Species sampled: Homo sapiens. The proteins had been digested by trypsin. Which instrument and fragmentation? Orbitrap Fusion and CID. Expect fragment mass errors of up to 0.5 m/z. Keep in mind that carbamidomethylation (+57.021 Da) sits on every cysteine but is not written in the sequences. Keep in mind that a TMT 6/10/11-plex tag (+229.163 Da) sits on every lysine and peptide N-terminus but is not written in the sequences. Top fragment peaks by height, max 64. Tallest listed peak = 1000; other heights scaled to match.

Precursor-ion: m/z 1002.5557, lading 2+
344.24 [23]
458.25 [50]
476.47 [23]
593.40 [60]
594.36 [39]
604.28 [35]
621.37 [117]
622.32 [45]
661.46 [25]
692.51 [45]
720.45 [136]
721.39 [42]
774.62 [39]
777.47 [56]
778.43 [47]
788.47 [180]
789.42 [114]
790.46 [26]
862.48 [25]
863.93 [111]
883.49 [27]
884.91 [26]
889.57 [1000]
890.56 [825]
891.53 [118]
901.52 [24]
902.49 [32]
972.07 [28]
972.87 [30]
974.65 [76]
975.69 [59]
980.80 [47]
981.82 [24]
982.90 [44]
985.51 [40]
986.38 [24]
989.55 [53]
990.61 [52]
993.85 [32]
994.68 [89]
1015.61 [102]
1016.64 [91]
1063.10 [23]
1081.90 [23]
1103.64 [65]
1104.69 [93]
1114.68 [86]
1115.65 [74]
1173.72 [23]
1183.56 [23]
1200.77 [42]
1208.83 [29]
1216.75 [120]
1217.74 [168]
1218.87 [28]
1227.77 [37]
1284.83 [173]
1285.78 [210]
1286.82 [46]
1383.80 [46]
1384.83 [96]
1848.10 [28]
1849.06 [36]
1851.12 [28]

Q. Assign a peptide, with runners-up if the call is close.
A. NNYVGLVNIPTASVTGR
Certainty: 99%

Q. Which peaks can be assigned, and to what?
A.
* 788.47 = y8
* 901.52 = y9
* 1015.61 = y10
* 1114.68 = y11
* 1227.77 = y12
* 1284.83 = y13
* 1383.80 = y14
* 344.24 = b1
* 458.25 = b2
* 621.37 = b3
* 720.45 = b4
* 777.47 = b5
* 989.55 = b7
* 1103.64 = b8
* 1216.75 = b9
* 883.49 = y9-H2O
* 604.28 = b3-NH3
* 593.40 = a3
* 862.48 = a6
* 1285.78 = a10
* 622.32 = b3 isotope
* 721.39 = b4 isotope
* 789.42 = y8 isotope
* 1115.65 = y11 isotope

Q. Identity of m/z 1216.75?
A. The peak at m/z 1216.75 comes from b9, that is, the first 9 residues (NNYVGLVNI), charge 1+.

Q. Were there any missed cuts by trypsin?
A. It has none.